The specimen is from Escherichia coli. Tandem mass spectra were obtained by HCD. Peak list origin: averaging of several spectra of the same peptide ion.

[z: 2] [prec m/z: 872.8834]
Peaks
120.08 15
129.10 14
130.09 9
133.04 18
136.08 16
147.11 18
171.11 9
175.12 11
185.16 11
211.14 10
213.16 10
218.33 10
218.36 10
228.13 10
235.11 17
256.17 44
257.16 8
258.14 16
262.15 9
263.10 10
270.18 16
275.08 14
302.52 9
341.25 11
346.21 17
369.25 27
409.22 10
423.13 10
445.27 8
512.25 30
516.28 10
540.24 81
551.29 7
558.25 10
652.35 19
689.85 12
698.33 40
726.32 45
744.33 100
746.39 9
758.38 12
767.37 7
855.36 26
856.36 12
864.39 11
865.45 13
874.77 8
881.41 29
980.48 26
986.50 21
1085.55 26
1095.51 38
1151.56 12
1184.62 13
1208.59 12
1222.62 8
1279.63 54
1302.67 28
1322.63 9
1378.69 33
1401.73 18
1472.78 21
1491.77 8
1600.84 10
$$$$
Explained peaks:
  175.12 y(1) +R
  262.15 y(2) +S
  409.22 y(3) +F
  551.29 y(5) +AA
  767.37 y(7) +DT
  881.41 y(8) +N
  980.48 y(9) +V
  1095.51 y(10) +D
  1208.59 y(11) +L
  1322.63 y(12) +N
  263.10 b(2) +DF
  423.13 b(3) +C(cam)
  235.11 a(2)
  120.08 Imm-F
  133.04 Imm-C(cam)
ID: DFC(cam)NLDVNDTAAFSR
Posterior probability: 99%
Chemical formula: C73H109N21O27S; Explained intensity: 19%; Source protein: Glucose-6-phosphate 1-dehydrogenase (zwf, P0AC53); Position in protein: 87-101; Taxon: Escherichia coli; Stretches of unproven order: D1-F2, D9-T10